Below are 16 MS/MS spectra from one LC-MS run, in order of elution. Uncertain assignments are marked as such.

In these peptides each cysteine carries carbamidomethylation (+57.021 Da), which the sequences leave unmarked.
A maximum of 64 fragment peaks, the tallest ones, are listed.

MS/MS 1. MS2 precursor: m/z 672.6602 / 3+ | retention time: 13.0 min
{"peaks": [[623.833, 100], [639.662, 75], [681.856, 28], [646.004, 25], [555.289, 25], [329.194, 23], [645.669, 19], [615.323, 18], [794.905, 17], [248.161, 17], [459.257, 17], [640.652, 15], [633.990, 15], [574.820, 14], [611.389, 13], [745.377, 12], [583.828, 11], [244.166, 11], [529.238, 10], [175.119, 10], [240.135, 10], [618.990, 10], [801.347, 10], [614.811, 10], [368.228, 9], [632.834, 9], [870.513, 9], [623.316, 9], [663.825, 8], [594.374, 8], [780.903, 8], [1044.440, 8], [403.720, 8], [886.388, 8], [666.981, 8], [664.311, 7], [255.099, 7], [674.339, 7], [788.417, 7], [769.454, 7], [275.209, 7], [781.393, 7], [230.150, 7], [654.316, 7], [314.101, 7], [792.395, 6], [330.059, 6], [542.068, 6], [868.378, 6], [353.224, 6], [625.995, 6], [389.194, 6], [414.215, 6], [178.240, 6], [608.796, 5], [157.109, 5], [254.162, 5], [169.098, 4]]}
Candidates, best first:
1. RPPEGHPTPRPAS(ph)PEPGR picked at isotope +1: 0.75
2. RPPEGHPT(ph)PRPASPEPGR picked at isotope +1: 0.05
Fragment ions, assuming the first:
175.12	y1
329.19	y3
555.29	y5
254.16	b2
674.34	b6
157.11	y1-H2O
792.40	y8-H3PO4
681.86	b13-H3PO4++
794.91	b15-H3PO4++
639.66	precursor-H3PO4+++

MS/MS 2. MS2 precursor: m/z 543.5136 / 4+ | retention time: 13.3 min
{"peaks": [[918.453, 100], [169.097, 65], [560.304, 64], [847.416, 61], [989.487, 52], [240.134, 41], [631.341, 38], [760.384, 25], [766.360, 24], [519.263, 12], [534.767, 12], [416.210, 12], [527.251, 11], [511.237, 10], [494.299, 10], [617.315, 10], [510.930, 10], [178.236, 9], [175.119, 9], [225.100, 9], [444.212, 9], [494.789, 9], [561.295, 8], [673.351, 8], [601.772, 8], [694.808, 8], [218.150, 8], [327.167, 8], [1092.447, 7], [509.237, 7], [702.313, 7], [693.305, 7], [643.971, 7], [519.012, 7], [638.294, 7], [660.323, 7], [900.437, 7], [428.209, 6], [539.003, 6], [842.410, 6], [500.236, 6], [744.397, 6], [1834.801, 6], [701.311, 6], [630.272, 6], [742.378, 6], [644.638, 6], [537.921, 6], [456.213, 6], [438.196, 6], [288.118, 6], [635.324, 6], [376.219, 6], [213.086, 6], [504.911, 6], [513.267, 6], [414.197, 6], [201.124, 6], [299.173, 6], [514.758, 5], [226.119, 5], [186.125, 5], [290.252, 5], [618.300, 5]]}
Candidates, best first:
1. SAEPAPSSKETPAASEAPSSAAK: 0.90
Monoisotopic mass: 2170.0390 Da
Source protein: Brain acid soluble protein 1 (Basp1, Q91XV3)
Cleavage: one end was not made by the enzyme
Fragment ions:
218.15	y2
376.22	y4
560.30	y6
631.34	y7
760.38	y8
847.42	y9
918.45	y10
989.49	y11
288.12	b3
456.21	b5
428.21	b9++
201.12	y2-NH3
742.38	y8-H2O
900.44	y10-H2O
534.77	y12-H2O++
438.20	b5-H2O
618.30	b13-H2O++
169.10	int PA
240.13	int PAA
327.17	int PAAS
414.20	int PSSAA

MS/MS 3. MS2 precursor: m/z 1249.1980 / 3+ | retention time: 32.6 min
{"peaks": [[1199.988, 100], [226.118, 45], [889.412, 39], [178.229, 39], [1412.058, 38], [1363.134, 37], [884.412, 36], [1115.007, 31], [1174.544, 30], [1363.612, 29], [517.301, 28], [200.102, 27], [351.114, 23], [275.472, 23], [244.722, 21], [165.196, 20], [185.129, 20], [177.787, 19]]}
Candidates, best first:
1. LAAGAES(ph)PQPASGNSPSEDDRSKS(ph)APTSPCDQELK picked at isotope +1: 0.10
2. LAAGAESPQPASGNS(ph)PSEDDRSKS(ph)APTSPCDQELK picked at isotope +1: 0.10
3. LAAGAES(ph)PQPASGNSPSEDDRS(ph)KSAPTSPCDQELK picked at isotope +1: 0.10
4. LAAGAES(ph)PQPASGNSPS(ph)EDDRSKSAPTSPCDQELK picked at isotope +1: 0.05
Fragment ions, assuming the first:
517.30	y4
889.41	y7
1174.54	y10
185.13	b2
1115.01	y20-H3PO4++
200.10	int AAG

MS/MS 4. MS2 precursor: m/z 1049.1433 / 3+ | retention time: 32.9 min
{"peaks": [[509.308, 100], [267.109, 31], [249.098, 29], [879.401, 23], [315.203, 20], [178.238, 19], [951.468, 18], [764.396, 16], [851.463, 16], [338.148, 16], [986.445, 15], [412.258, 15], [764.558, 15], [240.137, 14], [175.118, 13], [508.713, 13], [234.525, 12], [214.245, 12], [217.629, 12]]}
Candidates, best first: no confident match

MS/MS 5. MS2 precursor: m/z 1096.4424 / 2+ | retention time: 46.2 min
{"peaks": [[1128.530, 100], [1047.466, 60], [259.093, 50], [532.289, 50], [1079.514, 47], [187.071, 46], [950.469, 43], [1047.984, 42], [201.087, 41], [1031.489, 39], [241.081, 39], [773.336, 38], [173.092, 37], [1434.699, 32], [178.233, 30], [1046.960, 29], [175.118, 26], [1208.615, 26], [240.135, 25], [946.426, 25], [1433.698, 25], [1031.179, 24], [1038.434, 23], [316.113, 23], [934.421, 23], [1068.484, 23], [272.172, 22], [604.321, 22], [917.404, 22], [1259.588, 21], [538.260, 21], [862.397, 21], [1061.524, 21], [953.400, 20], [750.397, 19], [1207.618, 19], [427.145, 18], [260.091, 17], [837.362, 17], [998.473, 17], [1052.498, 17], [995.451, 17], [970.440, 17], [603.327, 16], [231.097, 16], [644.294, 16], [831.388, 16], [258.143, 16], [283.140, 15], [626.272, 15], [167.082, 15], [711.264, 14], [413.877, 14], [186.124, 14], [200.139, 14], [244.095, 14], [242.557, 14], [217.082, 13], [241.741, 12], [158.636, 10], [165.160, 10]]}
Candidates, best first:
1. SDGESDS(ph)PEKEAEFAPYPR picked at isotope +1: 0.45
2. SDGES(ph)DSPEKEAEFAPYPR picked at isotope +1: 0.25
3. S(ph)DGESDSPEKEAEFAPYPR picked at isotope +1: 0.20
Source protein: Amyloid-beta A4 precursor protein-binding family A member 1 (Apba1, B2RUJ5)
Fragment ions, assuming the first:
175.12	y1
272.17	y2
532.29	y4
603.33	y5
750.40	y6
950.47	y8
1079.51	y9
1207.62	y10
1433.70	y12
260.09	b3
862.40	y7-NH3
1061.52	y9-H2O
917.40	y16-H3PO4++
1046.96	precursor-H3PO4++
1047.47	precursor-H3PO4++ iso1
1208.62	y10 iso1
1434.70	y12 iso1

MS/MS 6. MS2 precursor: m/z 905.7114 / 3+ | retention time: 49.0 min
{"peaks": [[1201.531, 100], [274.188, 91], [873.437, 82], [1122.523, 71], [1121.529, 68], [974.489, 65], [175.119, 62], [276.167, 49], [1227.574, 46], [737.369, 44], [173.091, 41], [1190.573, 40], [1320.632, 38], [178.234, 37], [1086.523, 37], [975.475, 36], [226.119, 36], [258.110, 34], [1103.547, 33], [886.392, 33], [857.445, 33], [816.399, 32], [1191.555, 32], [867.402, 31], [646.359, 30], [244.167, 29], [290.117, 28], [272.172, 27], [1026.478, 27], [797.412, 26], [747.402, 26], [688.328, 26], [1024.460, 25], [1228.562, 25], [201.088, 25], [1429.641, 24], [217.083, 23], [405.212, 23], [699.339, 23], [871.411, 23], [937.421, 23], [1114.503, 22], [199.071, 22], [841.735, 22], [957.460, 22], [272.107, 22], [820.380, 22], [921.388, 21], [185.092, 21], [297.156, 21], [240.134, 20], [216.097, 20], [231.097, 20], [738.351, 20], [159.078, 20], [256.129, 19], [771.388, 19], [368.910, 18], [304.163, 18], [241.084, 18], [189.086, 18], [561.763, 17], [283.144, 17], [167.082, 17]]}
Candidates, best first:
1. QSLGES(ph)PRTLS(ph)PT(ph)PSAEGYQDVR: 0.55
2. QSLGES(ph)PRT(ph)LS(ph)PTPSAEGYQDVR: 0.10
3. QSLGESPRT(ph)LS(ph)PT(ph)PSAEGYQDVR: 0.10
4. QSLGES(ph)PRT(ph)LSPT(ph)PSAEGYQDVR: 0.05
Fragment ions, assuming the first:
175.12	y1
274.19	y2
737.37	y6
937.42	y8
1024.46	y9
1121.53	y10
216.10	b2
1201.53	y21-H3PO4++
199.07	b2-NH3
256.13	int PSA
258.11	int AEG
1122.52	y10 iso1

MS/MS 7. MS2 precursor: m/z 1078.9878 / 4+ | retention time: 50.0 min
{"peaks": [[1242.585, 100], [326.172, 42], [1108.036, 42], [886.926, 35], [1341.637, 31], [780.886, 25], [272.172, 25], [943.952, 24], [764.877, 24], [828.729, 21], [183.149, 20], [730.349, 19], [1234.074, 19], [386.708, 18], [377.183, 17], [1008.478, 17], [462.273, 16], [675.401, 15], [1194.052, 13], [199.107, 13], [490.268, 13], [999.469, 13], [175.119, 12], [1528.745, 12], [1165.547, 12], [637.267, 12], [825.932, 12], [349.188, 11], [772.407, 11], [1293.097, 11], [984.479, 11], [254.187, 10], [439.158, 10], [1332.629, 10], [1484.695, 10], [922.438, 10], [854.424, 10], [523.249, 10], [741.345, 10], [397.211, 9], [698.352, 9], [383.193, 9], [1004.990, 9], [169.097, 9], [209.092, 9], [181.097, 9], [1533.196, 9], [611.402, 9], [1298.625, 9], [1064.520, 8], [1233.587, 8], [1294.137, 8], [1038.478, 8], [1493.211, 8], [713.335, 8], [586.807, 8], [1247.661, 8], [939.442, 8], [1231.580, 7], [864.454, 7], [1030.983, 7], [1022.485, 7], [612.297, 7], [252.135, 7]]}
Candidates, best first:
1. EPAPLNGS(ph)AAELPATKEENQTGPTTTPS(ph)DTQDLDM(ox)KKPR picked at isotope +1: 0.25
2. EPAPLNGSAAELPATKEENQTGPTTT(ph)PS(ph)DTQDLDM(ox)KKPR picked at isotope +1: 0.05
3. EPAPLNGSAAELPAT(ph)KEENQTGPTTTPS(ph)DTQDLDM(ox)KKPR picked at isotope +1: 0.05
Fragment ions, assuming the first:
175.12	y1
272.17	y2
675.40	y5
1247.66	y10
1242.59	b24++
1293.10	b25++
611.40	y5-CH4SO
772.41	y6-H2O
386.71	y6-H2O++
1528.75	y13-H3PO4
764.88	y13-H3PO4++
1108.04	y20-H3PO4++
1484.70	y26-NH3++
1533.20	y27-NH3++
209.09	b2-H2O
377.18	b4-H2O
490.27	b5-H2O
1233.59	b24-H2O++
1234.07	b24-NH3++
199.11	a2

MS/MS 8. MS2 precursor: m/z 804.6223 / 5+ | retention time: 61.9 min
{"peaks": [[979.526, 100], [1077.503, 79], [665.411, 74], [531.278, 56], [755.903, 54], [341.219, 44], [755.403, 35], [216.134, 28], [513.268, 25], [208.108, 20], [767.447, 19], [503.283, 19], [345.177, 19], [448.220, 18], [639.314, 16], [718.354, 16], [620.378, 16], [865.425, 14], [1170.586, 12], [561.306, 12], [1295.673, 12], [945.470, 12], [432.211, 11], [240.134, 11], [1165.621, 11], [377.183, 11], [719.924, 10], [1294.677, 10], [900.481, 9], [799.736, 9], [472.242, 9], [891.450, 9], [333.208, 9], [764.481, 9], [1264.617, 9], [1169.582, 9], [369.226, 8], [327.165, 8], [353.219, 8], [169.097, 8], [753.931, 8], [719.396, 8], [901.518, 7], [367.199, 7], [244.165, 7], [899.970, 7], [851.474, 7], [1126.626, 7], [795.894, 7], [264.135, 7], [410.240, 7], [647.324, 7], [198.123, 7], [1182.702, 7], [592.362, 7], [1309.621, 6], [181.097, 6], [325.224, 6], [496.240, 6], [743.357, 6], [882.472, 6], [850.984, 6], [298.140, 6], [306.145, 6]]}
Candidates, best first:
1. QPPAALIKPASS(ph)PPSQSASPVKPPSPGT(ph)PALHVPAKPPR picked at isotope +1: 0.15
2. QPPAALIKPASS(ph)PPSQSASPVKPPS(ph)PGTPALHVPAKPPR picked at isotope +1: 0.15
3. QPPAALIKPASSPPSQSAS(ph)PVKPPSPGT(ph)PALHVPAKPPR picked at isotope +1: 0.05
4. QPPAALIKPASSPPSQSAS(ph)PVKPPS(ph)PGTPALHVPAKPPR picked at isotope +1: 0.05
Fragment ions, assuming the first:
369.23	y3
665.41	y6
333.21	y6++
764.48	y7
1182.70	y11
899.97	y17++
753.93	y15-H3PO4++
850.98	y17-H3PO4++
891.45	y17-NH3++
208.11	b2-H2O
306.15	b3-NH3
377.18	b4-NH3
448.22	b5-NH3
561.31	b6-NH3
198.12	a2
240.13	int PAA
325.22	int PVK
353.22	int PAAL
410.24	int KPPS

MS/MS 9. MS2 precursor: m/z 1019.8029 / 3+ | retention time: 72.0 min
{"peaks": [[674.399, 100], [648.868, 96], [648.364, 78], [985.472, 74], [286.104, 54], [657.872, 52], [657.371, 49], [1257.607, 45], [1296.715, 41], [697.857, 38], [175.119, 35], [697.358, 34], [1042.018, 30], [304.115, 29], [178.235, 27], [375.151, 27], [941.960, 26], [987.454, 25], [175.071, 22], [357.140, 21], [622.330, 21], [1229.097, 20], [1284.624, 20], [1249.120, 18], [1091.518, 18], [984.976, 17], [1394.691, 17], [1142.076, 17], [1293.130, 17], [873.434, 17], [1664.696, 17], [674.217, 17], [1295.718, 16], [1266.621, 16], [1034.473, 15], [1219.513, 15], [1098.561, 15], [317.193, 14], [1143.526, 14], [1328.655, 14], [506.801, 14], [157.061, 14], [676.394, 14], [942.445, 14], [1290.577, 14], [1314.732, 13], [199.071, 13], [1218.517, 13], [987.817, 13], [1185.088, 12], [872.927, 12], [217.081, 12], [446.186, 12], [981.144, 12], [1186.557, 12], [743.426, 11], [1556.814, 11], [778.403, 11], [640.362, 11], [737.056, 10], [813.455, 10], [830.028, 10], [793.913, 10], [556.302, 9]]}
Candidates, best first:
1. SSEAAGSSSLISHCSSDPADRLS(ph)PFLAAR picked at isotope +1: 0.90
Monoisotopic mass: 3055.3706 Da
Source protein: TBC1 domain family member 24 (Tbc1d24, Q3UUG6)
Fragment ions:
175.12	y1
317.19	y3
674.40	y6
697.36	y12++
175.07	b2
304.12	b3
375.15	b4
446.19	b5
657.37	y6-NH3
743.43	y7-H3PO4
506.80	y9-H3PO4++
1295.72	y12-H3PO4
648.36	y12-H3PO4++
872.93	y16-H3PO4++
984.98	y18-H3PO4++
1185.09	y22-H3PO4++
157.06	b2-H2O
286.10	b3-H2O
357.14	b4-H2O
648.87	y12-H3PO4++ iso1
697.86	y12++ iso1
873.43	y16-H3PO4++ iso1
985.47	y18-H3PO4++ iso1
1296.72	y12-H3PO4 iso1

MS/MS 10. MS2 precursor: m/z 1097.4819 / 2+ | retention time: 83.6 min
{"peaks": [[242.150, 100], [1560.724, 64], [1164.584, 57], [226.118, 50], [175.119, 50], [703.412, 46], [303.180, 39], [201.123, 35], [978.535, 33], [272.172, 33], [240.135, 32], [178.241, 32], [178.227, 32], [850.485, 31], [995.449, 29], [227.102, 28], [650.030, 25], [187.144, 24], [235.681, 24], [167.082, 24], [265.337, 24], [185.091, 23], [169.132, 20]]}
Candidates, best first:
1. LQIT(ph)PDS(ph)N(deam)GEQFSSLIQR: 0.90
Monoisotopic mass: 2192.9392 Da
Source protein: E3 ubiquitin-protein ligase NEDD4-like (Nedd4l, Q8CFI0)
Fragment ions:
175.12	y1
303.18	y2
703.41	y6
850.49	y7
978.54	y8
1164.58	y10
242.15	b2
1560.72	y14-H3PO4
201.12	int SL

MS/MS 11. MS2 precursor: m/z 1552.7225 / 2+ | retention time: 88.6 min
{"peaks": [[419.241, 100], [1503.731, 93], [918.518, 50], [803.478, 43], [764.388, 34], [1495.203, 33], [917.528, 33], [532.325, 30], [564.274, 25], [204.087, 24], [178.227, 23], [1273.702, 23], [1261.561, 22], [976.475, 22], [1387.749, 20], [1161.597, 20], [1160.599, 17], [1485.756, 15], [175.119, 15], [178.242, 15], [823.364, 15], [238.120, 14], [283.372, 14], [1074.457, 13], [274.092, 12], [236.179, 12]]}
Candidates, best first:
1. PGPT(ph)QTLSPNGENNNDIIQDN(deam)GTIIPFR picked at isotope +1: 0.60
2. PGPT(ph)QTLSPN(deam)GENNNDIIQDNGTIIPFR picked at isotope +1: 0.25
Source protein: Microtubule-associated protein RP/EB family member 2 (Mapre2, Q8R001)
Fragment ions, assuming the first:
175.12	y1
419.24	y3
532.33	y4
803.48	y7
1161.60	y10
1387.75	y12
1485.76	y13-NH3
564.27	b6-H3PO4
764.39	b8-H3PO4

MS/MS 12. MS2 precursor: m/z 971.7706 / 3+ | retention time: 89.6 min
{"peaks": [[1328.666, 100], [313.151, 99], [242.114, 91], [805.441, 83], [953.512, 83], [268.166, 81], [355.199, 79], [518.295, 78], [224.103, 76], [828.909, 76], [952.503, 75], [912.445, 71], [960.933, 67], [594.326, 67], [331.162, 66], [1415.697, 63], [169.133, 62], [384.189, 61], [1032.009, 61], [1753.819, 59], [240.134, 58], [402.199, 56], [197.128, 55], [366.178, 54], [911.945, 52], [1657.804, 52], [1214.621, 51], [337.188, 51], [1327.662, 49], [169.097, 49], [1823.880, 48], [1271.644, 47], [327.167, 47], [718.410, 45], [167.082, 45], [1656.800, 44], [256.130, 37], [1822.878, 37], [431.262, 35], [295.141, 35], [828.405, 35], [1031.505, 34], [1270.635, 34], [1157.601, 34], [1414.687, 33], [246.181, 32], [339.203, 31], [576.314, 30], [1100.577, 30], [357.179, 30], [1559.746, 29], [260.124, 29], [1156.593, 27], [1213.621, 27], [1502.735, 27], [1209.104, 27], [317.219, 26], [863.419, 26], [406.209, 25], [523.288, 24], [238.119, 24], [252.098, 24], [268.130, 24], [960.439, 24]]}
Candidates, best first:
1. GPSLS(ph)VDPEGAPSTAAGPGLPHGEGSTACR picked at isotope +1: 0.30
2. GPS(ph)LSVDPEGAPSTAAGPGLPHGEGSTACR picked at isotope +1: 0.15
3. GPSLSVDPEGAPSTAAGPGLPHGEGS(ph)TACR picked at isotope +1: 0.05
Fragment ions, assuming the first:
863.42	y18++
1822.88	y19
911.95	y19++
242.11	b3
355.20	b4
1031.51	y22-H2O++
224.10	b3-H2O
337.19	b4-H2O
523.29	b6-H3PO4
1823.88	b20-H2O
912.45	y19++ iso1
1032.01	y22-H2O++ iso1

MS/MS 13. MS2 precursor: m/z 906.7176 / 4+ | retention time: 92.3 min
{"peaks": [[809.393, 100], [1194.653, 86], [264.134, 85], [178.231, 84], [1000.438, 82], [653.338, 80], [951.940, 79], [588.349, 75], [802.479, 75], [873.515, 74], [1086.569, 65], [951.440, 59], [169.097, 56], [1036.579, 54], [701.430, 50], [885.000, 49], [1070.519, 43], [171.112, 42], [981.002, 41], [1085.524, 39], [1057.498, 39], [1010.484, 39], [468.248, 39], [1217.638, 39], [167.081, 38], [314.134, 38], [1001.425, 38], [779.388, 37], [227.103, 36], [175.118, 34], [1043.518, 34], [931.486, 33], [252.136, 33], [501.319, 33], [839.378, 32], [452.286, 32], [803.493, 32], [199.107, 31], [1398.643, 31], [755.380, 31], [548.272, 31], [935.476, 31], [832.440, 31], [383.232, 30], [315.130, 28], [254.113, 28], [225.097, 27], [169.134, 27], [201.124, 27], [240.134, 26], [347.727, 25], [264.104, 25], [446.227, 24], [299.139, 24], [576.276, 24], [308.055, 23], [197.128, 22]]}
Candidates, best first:
1. VTS(ph)PPTVQSTISSSPIHQLSSTIGTYATLSPTKR picked at isotope +1: 0.25
2. VTSPPTVQSTISSS(ph)PIHQLSSTIGTYATLSPTKR picked at isotope +1: 0.25
3. VTSPPTVQS(ph)TISSSPIHQLSSTIGTYATLSPTKR picked at isotope +1: 0.10
4. VTSPPTVQSTISS(ph)SPIHQLSSTIGTYATLSPTKR picked at isotope +1: 0.05
Fragment ions, assuming the first:
175.12	y1
501.32	y4
588.35	y5
701.43	y6
802.48	y7
873.52	y8
1036.58	y9
1194.65	y11
201.12	b2

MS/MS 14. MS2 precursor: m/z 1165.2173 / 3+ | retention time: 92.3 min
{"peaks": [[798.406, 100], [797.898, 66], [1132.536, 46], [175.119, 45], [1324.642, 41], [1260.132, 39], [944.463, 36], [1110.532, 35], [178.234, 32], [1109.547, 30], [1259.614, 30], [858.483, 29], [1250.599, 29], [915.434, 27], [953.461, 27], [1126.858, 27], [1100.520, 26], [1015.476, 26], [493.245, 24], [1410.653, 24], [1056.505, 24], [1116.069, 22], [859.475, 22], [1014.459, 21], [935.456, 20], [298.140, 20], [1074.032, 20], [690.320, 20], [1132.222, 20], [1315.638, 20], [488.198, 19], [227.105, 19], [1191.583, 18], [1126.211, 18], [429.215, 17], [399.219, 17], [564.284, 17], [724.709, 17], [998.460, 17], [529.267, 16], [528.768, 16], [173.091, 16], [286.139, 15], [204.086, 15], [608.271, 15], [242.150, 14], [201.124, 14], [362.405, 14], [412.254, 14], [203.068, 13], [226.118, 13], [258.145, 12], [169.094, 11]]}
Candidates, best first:
1. DSLGDFIEHYAQLGPSS(ph)PEQLAAGAEEGGGPRR picked at isotope +2: 0.75
2. DSLGDFIEHYAQLGPS(ph)SPEQLAAGAEEGGGPRR picked at isotope +2: 0.10
Source protein: Transcriptional regulator protein Pur-beta (Purb, O35295)
Fragment ions, assuming the first:
175.12	y1
429.22	y8++
493.25	y10++
1056.51	y11
528.77	y11++
564.28	y12++
797.90	y16++
203.07	b2
488.20	b5
1014.46	b9
1109.55	y12-H2O
1110.53	y12-NH3
298.14	b3-H2O
258.15	int SLG
286.14	int LGD
529.27	y11++ iso1
798.41	y16++ iso1

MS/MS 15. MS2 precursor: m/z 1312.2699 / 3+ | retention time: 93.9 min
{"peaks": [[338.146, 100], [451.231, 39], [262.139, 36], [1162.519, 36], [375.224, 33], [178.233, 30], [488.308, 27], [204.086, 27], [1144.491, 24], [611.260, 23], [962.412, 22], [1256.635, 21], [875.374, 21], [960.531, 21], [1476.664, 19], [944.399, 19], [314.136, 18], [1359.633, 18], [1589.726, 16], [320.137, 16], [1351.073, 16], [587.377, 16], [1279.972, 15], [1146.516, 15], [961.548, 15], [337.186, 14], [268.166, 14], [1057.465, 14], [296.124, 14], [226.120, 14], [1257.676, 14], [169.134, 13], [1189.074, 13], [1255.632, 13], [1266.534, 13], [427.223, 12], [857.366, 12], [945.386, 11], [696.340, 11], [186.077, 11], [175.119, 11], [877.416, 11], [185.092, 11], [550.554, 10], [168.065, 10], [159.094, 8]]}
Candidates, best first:
1. AEHICTYSLSPSELPVASVEKDS(ph)PES(ph)PFEVIIDK picked at isotope +1: 0.45
2. AEHICTYSLSPS(ph)ELPVASVEKDSPES(ph)PFEVIIDK picked at isotope +1: 0.15
3. AEHICTYSLSPSELPVAS(ph)VEKDSPES(ph)PFEVIIDK picked at isotope +1: 0.10
4. AEHICTYSLSPS(ph)ELPVASVEKDS(ph)PESPFEVIIDK picked at isotope +1: 0.05
Fragment ions, assuming the first:
262.14	y2
375.22	y3
488.31	y4
587.38	y5
338.15	b3
451.23	b4
226.12	b4++
611.26	b5
875.37	b7
962.41	b8
1162.52	b10
320.14	b3-H2O
857.37	b7-H2O
944.40	b8-H2O
185.09	int SP
268.17	int PVA
296.12	int PSE-H2O
314.14	int PSE
427.22	int PSEL

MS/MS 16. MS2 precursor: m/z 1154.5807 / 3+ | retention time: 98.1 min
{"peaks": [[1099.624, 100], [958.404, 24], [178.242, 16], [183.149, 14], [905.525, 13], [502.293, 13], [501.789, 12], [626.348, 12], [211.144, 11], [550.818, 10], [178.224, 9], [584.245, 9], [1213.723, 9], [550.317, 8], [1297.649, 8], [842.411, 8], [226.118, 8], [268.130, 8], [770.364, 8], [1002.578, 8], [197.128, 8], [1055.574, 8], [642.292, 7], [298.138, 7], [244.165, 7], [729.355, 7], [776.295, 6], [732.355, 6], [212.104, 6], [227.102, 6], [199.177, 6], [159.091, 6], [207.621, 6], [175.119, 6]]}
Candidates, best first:
1. HGLS(ph)SVDS(ph)LPLDELPSTVQLLPPPTPVPAPAR picked at isotope +1: 0.20
2. HGLSS(ph)VDS(ph)LPLDELPSTVQLLPPPTPVPAPAR picked at isotope +1: 0.20
Fragment ions, assuming the first:
175.12	y1
905.53	y9
1002.58	y10
501.79	y10++
1099.62	y11
550.32	y11++
776.30	b7
958.40	b9-H3PO4
642.29	b12-H3PO4++
183.15	int LP-CO
197.13	int PV
211.14	int LP
626.35	int PSTVQL
502.29	y10++ iso1
550.82	y11++ iso1

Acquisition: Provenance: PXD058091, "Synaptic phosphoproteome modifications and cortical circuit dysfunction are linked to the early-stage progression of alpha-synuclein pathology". Taxonomy: Mus musculus. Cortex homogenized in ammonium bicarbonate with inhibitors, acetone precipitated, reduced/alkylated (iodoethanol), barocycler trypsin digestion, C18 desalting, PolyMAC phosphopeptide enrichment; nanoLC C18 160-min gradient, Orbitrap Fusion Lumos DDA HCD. Sample conditions: strain: C57; material: sensorimotor cortex homogenate; treatment: monomeric alpha-synuclein (control); time: 3 months post-injection; extract: phosphopeptide enrichment (PolyMAC). For digestion, trypsin was used. Acquisition: HCD on Orbitrap Fusion Lumos.